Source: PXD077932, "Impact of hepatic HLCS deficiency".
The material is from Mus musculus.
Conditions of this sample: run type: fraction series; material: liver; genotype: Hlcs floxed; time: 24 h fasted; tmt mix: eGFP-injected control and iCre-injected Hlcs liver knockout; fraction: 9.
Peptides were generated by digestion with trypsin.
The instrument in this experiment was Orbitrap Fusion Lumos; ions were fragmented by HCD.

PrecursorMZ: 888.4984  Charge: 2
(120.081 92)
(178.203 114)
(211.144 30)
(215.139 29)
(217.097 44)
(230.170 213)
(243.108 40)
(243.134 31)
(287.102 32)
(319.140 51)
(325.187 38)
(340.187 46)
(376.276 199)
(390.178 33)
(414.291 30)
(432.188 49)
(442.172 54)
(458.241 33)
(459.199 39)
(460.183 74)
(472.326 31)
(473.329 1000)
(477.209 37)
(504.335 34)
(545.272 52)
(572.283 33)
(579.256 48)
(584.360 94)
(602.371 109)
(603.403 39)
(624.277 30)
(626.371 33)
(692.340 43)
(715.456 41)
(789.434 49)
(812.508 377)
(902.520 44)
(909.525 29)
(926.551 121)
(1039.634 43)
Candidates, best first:
#1 FSAGNFLINPLEPK[+229.1629], probability 99%
Molecular formula: C81[13C]4H131N18[15N]O22 | Monoisotopic mass: 1774.9821 Da | Error: +0.1 ppm | Bond coverage: 9 of 13
Assignments: 376.276 is y1 | 473.329 is y2 | 602.371 is y3 | 715.456 is y4 | 812.508 is y5 | 926.551 is y6 | 1039.634 is y7 | 477.209 is b5 | 624.277 is b6 | 584.360 is y3-H2O | 909.525 is y6-NH3 | 217.097 is b2-H2O | 459.199 is b5-H2O | 460.183 is b5-NH3 | 211.144 is internal-PL | 215.139 is internal-LE-CO | 243.108 is internal-AGN | 243.134 is internal-LE | 319.140 is internal-GNF | 325.187 is internal-INP | 340.187 is internal-PLE | 390.178 is internal-AGNF | 120.081 is imm. F | 230.170 is intact tag